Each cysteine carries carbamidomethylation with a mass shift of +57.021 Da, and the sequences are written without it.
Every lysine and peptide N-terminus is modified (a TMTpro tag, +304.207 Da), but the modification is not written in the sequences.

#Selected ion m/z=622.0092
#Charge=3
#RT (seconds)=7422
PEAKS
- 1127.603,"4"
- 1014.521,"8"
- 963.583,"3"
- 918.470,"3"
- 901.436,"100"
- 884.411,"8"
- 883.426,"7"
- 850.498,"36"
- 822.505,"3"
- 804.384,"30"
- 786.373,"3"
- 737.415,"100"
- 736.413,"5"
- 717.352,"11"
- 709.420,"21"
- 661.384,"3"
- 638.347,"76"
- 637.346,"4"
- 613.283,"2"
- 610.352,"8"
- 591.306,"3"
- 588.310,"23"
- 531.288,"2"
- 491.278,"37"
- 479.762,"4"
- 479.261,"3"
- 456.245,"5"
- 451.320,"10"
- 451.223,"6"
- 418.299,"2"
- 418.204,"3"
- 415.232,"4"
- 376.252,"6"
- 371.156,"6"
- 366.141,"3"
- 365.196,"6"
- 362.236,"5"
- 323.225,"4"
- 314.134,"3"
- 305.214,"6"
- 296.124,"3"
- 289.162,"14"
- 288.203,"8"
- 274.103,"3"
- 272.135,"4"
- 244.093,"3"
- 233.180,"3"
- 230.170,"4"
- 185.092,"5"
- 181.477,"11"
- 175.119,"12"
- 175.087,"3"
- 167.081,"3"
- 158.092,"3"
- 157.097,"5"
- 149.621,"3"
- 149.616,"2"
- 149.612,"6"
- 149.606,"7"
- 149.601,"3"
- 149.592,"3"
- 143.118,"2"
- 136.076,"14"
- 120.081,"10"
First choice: ADFVIIPSEGIENR
ID confidence: 0.99
Modified residues: only the fixed ones | Chemical formula: C77[13C]7H135N19[15N]2O26 | Error: -0.3 ppm | Share of listed intensity explained: 81% | From protein: Dixin (Dixdc1, Q80Y83) | Residues whose order the peaks leave open: none
Annotated peaks: 120.08: immonium F, 157.10: internal PS-28, 158.09: y1-17, 167.08: internal PS-18, 175.12: y1, 185.09: internal PS, 244.09: internal EN, 272.14: y2-17, 274.10: internal SEG, 289.16: y2, 296.12: internal PSE-18, 305.21: whole tag, 314.13: internal PSE, 371.16: internal PSEG, 376.25: b1, 418.20: y3, 451.22: y8^2, 491.28: b2, 531.29: y4, 588.31: y5, 610.35: a3, 613.28: internal PSEGIE, 638.35: b3, 709.42: a4, 717.35: y6, 737.42: b4, 786.37: y7-18, 804.38: y7, 822.51: a5, 850.50: b5, 883.43: y8-18, 884.41: y8-17, 901.44: y8, 963.58: b6, 1014.52: y9, 1127.60: y10

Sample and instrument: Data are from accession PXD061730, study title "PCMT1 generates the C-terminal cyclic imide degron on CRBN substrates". Species listed for the study: Homo sapiens and Mus musculus. The study tests whether the enzyme PCMT1 forms the C-terminal cyclic imide degron recognised by cereblon (CRBN), and how PCMT1 and CRBN regulate substrates such as GLUL and PPA1. The deposited runs are high-pH fractions of one TMT-multiplexed proteome of hippocampus from wild-type and Crbn knockout mice, with 4 mice per genotype. Urea lysis, reduction and alkylation, methanol-chloroform precipitation, Lys-C/trypsin digestion, TMTpro 16-plex labelling, high-pH reverse-phase fractionation into 20 pooled fractions, LC-MS/MS on an Orbitrap Eclipse. Recorded for this sample: run type: fraction series; material: hippocampus; tmt channels: wild type and Crbn knockout mice (4 each); fraction: 4. The peptides come from proteins digested with trypsin. Instrument: Orbitrap Eclipse, HCD.